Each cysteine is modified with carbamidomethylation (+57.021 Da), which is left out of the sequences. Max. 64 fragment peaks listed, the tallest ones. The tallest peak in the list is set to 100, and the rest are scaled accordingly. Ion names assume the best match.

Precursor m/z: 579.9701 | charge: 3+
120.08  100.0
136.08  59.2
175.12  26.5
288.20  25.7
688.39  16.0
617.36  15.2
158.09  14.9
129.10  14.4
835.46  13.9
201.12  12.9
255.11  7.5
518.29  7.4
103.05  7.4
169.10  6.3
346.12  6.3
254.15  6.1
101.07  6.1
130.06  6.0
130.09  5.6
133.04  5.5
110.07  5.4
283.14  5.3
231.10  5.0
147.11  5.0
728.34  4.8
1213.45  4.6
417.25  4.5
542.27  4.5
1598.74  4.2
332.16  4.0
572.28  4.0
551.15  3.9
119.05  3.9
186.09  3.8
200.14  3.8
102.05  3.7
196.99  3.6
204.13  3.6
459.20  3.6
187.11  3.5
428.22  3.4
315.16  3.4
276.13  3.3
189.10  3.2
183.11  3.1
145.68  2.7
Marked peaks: 175.12 y1 +R | 288.20 y2 +I | 417.25 y3 +E | 518.29 y4 +T | 617.36 y5 +V | 688.39 y6 +A | 835.46 y7 +F | 186.09 b2 +NA | 346.12 b3 +C | 459.20 b4 +L | 572.28 b5 +L | 158.09 a2 | 169.10 internal PA | 183.11 internal VT-H2O | 201.12 internal VT | 231.10 internal TE | 332.16 internal PAY | 102.05 imm(E) | 120.08 imm(F) | 133.04 imm(C(cam)) | 136.08 imm(Y)
Possible sequences:
1) NACLLPAYFAVTEIR (confidence 99%)
Modified residues: only the fixed ones
Calculated monoisotopic mass: 1736.8920 Da
Explained intensity: 73%

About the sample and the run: Sampled organism(s): Homo sapiens. Sample conditions: strain: HUVEC (primary human umbilical vein endothelial cells); material: endothelial cells; treatment: interleukin 1-beta; extract: nuclear protein fraction; method: label-free DDA, Q Exactive. Proteins were digested with trypsin. MS2 fragmentation method: HCD.